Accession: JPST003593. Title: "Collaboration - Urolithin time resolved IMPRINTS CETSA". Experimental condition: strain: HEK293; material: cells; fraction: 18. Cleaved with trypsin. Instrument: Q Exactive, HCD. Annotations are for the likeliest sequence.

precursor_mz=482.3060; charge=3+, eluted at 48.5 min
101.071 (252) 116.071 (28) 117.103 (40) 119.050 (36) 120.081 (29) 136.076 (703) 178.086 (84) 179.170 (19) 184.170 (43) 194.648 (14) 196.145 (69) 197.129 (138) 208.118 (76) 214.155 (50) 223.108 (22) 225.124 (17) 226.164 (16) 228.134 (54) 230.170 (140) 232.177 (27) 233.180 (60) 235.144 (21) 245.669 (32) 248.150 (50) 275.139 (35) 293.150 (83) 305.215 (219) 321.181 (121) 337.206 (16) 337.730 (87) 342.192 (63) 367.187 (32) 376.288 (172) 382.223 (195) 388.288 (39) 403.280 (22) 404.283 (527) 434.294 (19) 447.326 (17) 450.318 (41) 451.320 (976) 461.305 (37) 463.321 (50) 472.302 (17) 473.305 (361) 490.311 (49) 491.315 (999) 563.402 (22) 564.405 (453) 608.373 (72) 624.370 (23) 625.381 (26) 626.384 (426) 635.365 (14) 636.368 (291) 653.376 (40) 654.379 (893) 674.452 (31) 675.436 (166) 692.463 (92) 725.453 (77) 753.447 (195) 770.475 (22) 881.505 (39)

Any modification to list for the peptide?
Yes, it carries a TMTpro tag on the N-terminus and a TMTpro tag on K7.

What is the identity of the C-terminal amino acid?
Lysine, K.

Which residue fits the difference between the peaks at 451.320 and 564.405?
The spacing comes out at 113.085. That corresponds to leucine or isoleucine (L/I), residue mass 113.084.

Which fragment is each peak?
b2 at 491.315, y1 at 451.320, b3 at 654.379, Y immonium at 136.076, b1 at 404.283, y2 at 564.405, a3 at 626.384, b2-H2O at 473.305, b3-H2O at 636.368, Q immonium at 101.071, cleaved tag at 305.215, b4 at 753.447, a1 at 376.288, y3-NH3 at 675.436, y3 at 692.463, a4 at 725.453, VQ internal at 228.134, a2 at 463.321, b5 at 881.505, y3-H2O at 674.452, y1-NH3 at 434.294, y1++ at 226.164

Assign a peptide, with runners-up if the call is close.
[+304.2071]-VSYVQLK[+304.2071]
Chance of being right: 0.98

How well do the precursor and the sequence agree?
Referenced to the computed m/z of 482.3055, the error is +1.1 ppm.

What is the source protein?
Desmoplakin (DSP, P15924), residues 2181 to 2187.

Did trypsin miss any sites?
No site was missed.

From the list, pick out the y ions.
y1, y2 and y3.